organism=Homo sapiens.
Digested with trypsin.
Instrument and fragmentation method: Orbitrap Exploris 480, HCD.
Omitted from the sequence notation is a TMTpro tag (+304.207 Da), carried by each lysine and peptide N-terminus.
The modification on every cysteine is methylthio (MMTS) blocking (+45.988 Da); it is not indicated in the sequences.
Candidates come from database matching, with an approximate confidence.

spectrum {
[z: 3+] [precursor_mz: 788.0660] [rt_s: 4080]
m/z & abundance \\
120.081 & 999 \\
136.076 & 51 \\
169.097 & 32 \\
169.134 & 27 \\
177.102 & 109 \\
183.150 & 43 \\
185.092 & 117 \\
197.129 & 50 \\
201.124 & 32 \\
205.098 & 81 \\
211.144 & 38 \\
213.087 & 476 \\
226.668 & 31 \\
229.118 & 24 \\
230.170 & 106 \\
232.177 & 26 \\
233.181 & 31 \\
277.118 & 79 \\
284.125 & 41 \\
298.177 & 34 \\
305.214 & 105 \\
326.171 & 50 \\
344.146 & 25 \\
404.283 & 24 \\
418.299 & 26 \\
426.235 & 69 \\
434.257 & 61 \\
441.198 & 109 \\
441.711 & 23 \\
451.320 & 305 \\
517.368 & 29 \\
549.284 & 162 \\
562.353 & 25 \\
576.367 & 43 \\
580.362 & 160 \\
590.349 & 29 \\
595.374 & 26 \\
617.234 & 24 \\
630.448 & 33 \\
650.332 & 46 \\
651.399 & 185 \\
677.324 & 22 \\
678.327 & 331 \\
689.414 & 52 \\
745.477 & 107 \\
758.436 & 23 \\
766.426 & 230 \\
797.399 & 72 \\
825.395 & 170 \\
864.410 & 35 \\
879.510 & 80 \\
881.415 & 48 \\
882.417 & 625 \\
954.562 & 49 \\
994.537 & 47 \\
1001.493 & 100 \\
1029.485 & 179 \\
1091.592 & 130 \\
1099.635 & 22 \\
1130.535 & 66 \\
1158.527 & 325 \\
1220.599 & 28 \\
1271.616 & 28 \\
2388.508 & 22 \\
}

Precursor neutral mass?
From (m/z − 1.00728) × 3 we get 2361.176 Da.

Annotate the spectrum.
120.081	immonium F
177.102	int(FG-28)
183.150	int(IP-28)
185.092	int(PD-28)
201.124	int(DI-28)
205.098	int(FG)
211.144	int(IP)
213.087	int(PD)
229.118	int(DI)
277.118	int(EF)
305.214	cleaved tag
326.171	int(IPD)
344.146	int(DID)
434.257	b1
441.198	int(PDID)
451.320	y1
549.284	b2
562.353	y2-18
580.362	y2
650.332	a3
651.399	y3
678.327	b3
766.426	y4
797.399	a4
825.395	b4
864.410	b5-18
879.510	y5
882.417	b5
994.537	y6
1001.493	a6
1029.485	b6
1091.592	y7
1130.535	a7
1158.527	b7
1271.616	b8

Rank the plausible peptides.
EDEFGFEIPDIDAEK (confidence 99%)